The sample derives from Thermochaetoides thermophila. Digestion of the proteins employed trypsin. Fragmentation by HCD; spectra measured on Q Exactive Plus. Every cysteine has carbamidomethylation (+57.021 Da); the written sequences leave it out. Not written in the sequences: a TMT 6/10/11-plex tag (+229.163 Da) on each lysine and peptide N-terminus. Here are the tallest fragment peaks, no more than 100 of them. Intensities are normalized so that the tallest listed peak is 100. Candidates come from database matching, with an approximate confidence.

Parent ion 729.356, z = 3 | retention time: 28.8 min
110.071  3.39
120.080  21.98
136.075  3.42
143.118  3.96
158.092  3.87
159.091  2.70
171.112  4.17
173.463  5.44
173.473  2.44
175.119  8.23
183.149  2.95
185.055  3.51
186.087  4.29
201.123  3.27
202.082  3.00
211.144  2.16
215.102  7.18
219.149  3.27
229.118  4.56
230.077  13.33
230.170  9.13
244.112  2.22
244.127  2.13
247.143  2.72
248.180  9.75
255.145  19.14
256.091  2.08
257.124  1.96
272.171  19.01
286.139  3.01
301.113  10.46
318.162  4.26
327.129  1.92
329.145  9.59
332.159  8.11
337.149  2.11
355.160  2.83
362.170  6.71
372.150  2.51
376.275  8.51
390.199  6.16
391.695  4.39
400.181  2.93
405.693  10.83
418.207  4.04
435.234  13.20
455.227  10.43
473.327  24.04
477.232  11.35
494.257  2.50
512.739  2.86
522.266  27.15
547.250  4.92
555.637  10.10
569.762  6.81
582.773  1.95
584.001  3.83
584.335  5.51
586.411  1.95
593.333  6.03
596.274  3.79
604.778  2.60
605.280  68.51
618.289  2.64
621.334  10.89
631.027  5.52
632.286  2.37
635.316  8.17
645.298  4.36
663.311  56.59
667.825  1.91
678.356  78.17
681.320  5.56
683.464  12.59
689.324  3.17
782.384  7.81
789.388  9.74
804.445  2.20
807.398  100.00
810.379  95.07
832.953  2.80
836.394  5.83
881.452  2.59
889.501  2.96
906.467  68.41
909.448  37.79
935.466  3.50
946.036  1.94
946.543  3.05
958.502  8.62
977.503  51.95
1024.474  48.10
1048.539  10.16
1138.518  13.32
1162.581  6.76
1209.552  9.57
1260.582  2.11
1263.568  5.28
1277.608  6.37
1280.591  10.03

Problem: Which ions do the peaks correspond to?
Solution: 120.080 (imm F), 136.075 (imm Y), 143.118 (int. AV-CO), 158.092 (y1-NH3+), 159.091 (imm W), 171.112 (int. AV), 175.119 (y1+), 186.087 (int. NA), 201.123 (int. VE-CO), 202.082 (int. DN-CO), 215.102 (int. VD), 219.149 (int. FV-CO), 229.118 (int. VE), 230.077 (int. DN), 230.170 (cleaved tag), 244.127 (int. GVS), 247.143 (int. FV), 255.145 (y2-NH3+), 257.124 (int. NAA), 272.171 (y2+), 286.139 (int. VEG), 301.113 (int. DNA), 329.145 (int. VDN), 362.170 (int. FVD), 372.150 (int. DNAA), 390.199 (b1+), 400.181 (int. VDNA), 418.207 (y3-NH3+), 435.234 (y3+), 477.232 (b2+), 522.266 (y4+), 621.334 (y5+), 635.316 (a3+), 645.298 (b3-H2O+), 663.311 (b3+), 678.356 (y6+), 782.384 (a4+), 789.388 (y7-H2O+), 807.398 (y7+), 810.379 (b4+), 881.452 (a5+), 906.467 (y8+), 909.448 (b5+), 977.503 (y9+), 1024.474 (b6+), 1048.539 (y10+), 1138.518 (b7+), 1162.581 (y11+), 1209.552 (b8+), 1260.582 (y12-NH3+), 1263.568 (b9-NH3+), 1277.608 (y12+), 1280.591 (b9+)

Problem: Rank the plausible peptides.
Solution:
- CSWFVDNAAVEGVSYPR (almost certain, 99%)

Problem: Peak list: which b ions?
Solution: b1, b2, b3, b4, b5, b6, b7, b8 and b9.